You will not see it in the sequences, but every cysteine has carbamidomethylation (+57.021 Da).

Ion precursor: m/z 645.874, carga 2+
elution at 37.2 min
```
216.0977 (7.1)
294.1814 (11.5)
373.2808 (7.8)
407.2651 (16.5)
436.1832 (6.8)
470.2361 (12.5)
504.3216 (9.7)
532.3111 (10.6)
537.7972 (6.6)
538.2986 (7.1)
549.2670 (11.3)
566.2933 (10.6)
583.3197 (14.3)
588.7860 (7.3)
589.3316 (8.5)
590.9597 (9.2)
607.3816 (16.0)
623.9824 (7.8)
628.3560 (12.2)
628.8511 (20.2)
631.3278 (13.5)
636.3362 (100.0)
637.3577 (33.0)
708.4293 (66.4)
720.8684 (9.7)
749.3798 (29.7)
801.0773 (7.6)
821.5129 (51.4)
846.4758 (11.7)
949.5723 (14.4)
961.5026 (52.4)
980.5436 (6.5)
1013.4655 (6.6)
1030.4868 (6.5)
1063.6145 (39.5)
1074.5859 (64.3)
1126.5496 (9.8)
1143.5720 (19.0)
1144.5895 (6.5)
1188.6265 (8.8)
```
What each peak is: 294.1814 is y_2 +FK, 407.2651 is y_3 +I, 607.3816 is y_5 +SI, 708.4293 is y_6 +T, 821.5129 is y_7 +I, 949.5723 is y_8 +Q, 1063.6145 is y_9 +N, 532.3111 is y_9++, 589.3316 is y_10++ +N, 470.2361 is b_4, 583.3197 is b_5 +I, 566.2933 is b_5-NH3, 980.5436 is b_9-NH3, 637.3577 is precursor-NH3++
ID: LNNQITSIIFK (firm)
Molecular formula: C59H99N15O17
Monoisotopic mass: 1289.7343 Da
Explained intensity: 40%
Backbone bonds with an ion: 8 of 10
Source protein: Phosphoribosylaminoimidazole-succinocarboxamide synthase (purC, P65891)
Location: 46-56
Species: Staphylococcus aureus

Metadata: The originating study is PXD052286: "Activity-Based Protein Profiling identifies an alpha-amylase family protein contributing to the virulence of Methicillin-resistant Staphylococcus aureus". The biological source of the sample is Staphylococcus aureus. The sample: strain: USA300 JE2; material: cells; medium: tryptic soy agar with 100 mM MgCl2; time: 24 h growth; extract: streptavidin enrichment of probe-labelled proteins. For digestion, trypsin was used. The instrument in this experiment was LTQ Orbitrap; ions were fragmented by CID.